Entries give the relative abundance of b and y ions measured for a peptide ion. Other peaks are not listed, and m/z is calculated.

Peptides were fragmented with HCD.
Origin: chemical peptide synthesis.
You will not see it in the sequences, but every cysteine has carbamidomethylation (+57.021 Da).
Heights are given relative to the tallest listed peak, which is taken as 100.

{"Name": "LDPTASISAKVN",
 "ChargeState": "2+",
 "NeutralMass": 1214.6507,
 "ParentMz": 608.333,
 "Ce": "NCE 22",
 "mz": [494.277, 518.293, 718.409, 229.118, 498.256, 133.061, 551.791, 631.377, 987.547, 232.129, 431.261, 585.288, 698.372, 789.446, 360.224, 427.219, 542.306, 1083.604],
 "intensity": [100, 7, 6, 5, 5, 4, 3, 3, 3, 2, 2, 2, 2, 2, 1, 1, 1, 1],
 "annotation": ["y10++", "y5", "y7", "b2", "b5", "y1", "y11++", "y6", "y10", "y2", "y4", "b6", "b7", "y8", "y3", "b4", "b11++", "b11"]}

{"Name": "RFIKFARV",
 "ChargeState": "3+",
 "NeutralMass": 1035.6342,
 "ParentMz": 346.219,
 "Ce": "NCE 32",
 "mz": [492.293, 304.177, 345.224, 417.261, 620.388, 545.356, 118.086, 274.187, 346.716, 246.650],
 "intensity": [100, 62, 47, 30, 16, 15, 6, 5, 4, 2],
 "annotation": ["y4", "b2", "y3", "b3", "y5", "b4", "y1", "y2", "b5++", "y4++"]}

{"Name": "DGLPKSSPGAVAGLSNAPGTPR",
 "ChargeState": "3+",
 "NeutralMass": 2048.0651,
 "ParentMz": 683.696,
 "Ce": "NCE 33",
 "mz": [527.294, 799.406, 910.463, 712.374, 969.511, 598.320, 272.172, 286.140, 1040.548, 839.426, 912.490, 455.735, 505.269, 175.119, 1137.590, 685.352, 264.150, 569.299, 1009.531, 430.241, 540.788, 761.897, 173.056, 420.217, 669.357, 882.474, 1080.568, 570.312, 373.219, 383.193, 520.778, 625.841, 726.378],
 "intensity": [100, 67, 56, 44, 43, 31, 25, 24, 20, 16, 16, 15, 15, 14, 12, 9, 8, 8, 8, 7, 7, 7, 4, 4, 4, 4, 4, 3, 2, 2, 2, 2, 2],
 "annotation": ["y5", "y8", "b10", "y7", "y10", "b6", "y2", "b3", "y11", "b9", "y9", "b10++", "b11++", "y1", "b13", "b7", "y5++", "b13++", "b11", "y4", "b12++", "b17++", "b2", "b9++", "b15++", "y19++", "b12", "y12++", "y3", "b4", "y11++", "b14++", "b16++"]}

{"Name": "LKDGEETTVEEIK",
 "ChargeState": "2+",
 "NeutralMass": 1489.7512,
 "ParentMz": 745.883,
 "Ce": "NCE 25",
 "mz": [1249.579, 689.341, 242.186, 1231.569, 1134.552, 260.197, 948.488, 357.213, 147.113, 819.446, 518.282, 672.320, 1344.653, 543.277, 718.398, 1102.526, 389.239, 616.288, 973.484, 1077.531, 617.350, 773.368, 874.415, 414.235, 672.830],
 "intensity": [100, 62, 37, 29, 27, 24, 22, 16, 14, 14, 12, 11, 11, 9, 9, 8, 7, 7, 7, 6, 5, 5, 3, 2, 2],
 "annotation": ["y11", "y12++", "b2", "b11", "y10", "y2", "y8", "b3", "y1", "y7", "y4", "b6", "b12", "b5", "y6", "b10", "y3", "b11++", "b9", "y9", "y5", "b7", "b8", "b4", "b12++"]}

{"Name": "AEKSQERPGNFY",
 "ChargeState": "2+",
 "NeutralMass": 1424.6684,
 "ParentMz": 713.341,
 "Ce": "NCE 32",
 "mz": [1097.501, 613.302, 1010.469, 882.410, 753.368, 597.267, 1225.596, 829.416, 201.087, 416.214, 549.270, 622.805, 329.150, 677.823, 182.081, 329.182, 544.273, 673.315, 983.490, 415.212],
 "intensity": [100, 47, 28, 19, 17, 16, 16, 14, 10, 10, 10, 8, 6, 6, 5, 3, 3, 3, 2, 1],
 "annotation": ["y9", "y10++", "y8", "y7", "y6", "y5", "y10", "b7", "b2", "b4", "b10++", "b11++", "y2", "y11++", "y1", "b3", "b5", "b6", "b9", "b7++"]}

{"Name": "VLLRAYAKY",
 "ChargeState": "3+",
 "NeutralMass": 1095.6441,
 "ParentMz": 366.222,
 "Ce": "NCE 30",
 "mz": [182.081, 499.295, 442.753, 310.176, 213.160, 381.213, 771.415],
 "intensity": [100, 90, 84, 53, 26, 21, 11],
 "annotation": ["y1", "y8++", "y7++", "y2", "b2", "y3", "y6"]}

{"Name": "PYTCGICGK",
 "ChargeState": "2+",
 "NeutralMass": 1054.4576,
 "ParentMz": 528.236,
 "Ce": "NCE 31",
 "mz": [795.349, 958.412, 364.165, 261.123, 694.301, 534.270, 204.134, 362.171, 147.113, 477.249, 479.710, 579.223, 692.307, 398.178, 522.202],
 "intensity": [100, 47, 31, 30, 29, 19, 10, 9, 7, 3, 3, 3, 3, 2, 2],
 "annotation": ["y7", "y8", "y3", "b2", "y6", "y5", "y2", "b3", "y1", "y4", "y8++", "b5", "b6", "y7++", "b4"]}

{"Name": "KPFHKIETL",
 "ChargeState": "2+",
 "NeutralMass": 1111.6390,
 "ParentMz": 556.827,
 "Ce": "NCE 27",
 "mz": [491.279, 984.551, 492.779, 233.150, 880.504, 740.430, 887.499, 510.282, 440.756, 132.102, 226.155, 603.371, 638.377, 751.461, 373.223],
 "intensity": [100, 79, 68, 53, 47, 37, 37, 32, 26, 21, 21, 21, 21, 21, 16],
 "annotation": ["b8++", "y8", "y8++", "y2", "b7", "y6", "y7", "b4", "b7++", "y1", "b2", "y5", "b5", "b6", "b3"]}

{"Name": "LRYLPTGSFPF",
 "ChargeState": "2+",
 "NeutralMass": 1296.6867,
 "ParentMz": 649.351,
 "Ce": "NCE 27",
 "mz": [263.139, 1035.562, 888.494, 546.340, 410.207, 752.361, 444.751, 801.462, 744.440],
 "intensity": [100, 78, 14, 8, 5, 4, 3, 3, 2],
 "annotation": ["y2", "b9", "b8", "b4", "y3", "y7", "b8++", "b7", "b6"]}

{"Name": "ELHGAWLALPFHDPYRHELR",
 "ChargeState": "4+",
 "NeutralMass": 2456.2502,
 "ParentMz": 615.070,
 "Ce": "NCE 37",
 "mz": [733.868, 485.764, 288.203, 694.331, 175.119, 807.415, 878.452, 685.342, 611.807, 508.251, 790.410, 489.581, 970.522, 243.134, 380.193, 825.929, 543.278, 554.305, 457.230, 991.536, 693.362, 739.048, 408.207],
 "intensity": [100, 90, 34, 22, 21, 21, 20, 19, 17, 14, 14, 11, 11, 10, 9, 9, 8, 7, 6, 5, 4, 4, 3],
 "annotation": ["y11++", "y7++", "y2", "b6", "y1", "b7", "b8", "y10++", "y9++", "b5", "y12++", "y11+++", "y7", "b2", "b3", "y13++", "y8++", "y4", "y10+++", "b9", "y17+++", "y18+++", "y9+++"]}